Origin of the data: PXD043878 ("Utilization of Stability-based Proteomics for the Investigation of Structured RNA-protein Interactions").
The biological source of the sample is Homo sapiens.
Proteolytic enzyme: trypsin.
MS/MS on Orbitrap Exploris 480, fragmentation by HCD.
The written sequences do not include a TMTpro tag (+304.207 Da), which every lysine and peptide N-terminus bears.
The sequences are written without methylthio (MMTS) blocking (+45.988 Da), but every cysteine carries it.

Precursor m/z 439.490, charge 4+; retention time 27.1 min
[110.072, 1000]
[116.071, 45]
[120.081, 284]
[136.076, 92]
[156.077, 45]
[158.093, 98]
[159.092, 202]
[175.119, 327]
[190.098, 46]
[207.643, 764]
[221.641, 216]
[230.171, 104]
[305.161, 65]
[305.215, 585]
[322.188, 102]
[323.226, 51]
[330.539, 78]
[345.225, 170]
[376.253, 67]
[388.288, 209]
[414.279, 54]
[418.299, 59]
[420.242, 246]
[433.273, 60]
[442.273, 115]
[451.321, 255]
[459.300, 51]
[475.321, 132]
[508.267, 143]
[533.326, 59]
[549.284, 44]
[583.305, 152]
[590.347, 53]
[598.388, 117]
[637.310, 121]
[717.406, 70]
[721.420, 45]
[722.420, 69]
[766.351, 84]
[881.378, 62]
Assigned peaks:
175.119: y1 +R
322.188: y2 +F
508.267: y3 +W
637.310: y4 +E
766.351: y5 +E
881.378: y6 +D
442.273: b1 +H
221.641: b1++
330.539: b3+++ +KD
158.093: y1-NH3
305.161: y2-NH3
414.279: a1
110.072: imm H
120.081: imm F
159.092: imm W
305.215: intact tag
Candidates, best first:
* HKDEEWFR - 99%
Mods: only the fixed ones
Theoretical neutral mass: 1753.9397 Da
Matched intensity: 54%
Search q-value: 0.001
Protein: Serrate RNA effector molecule homolog (SRRT, Q9BXP5)
Location: 191-198
Precursor neutral mass: 1753.931 Da
Cleavage: one end was not made by the enzyme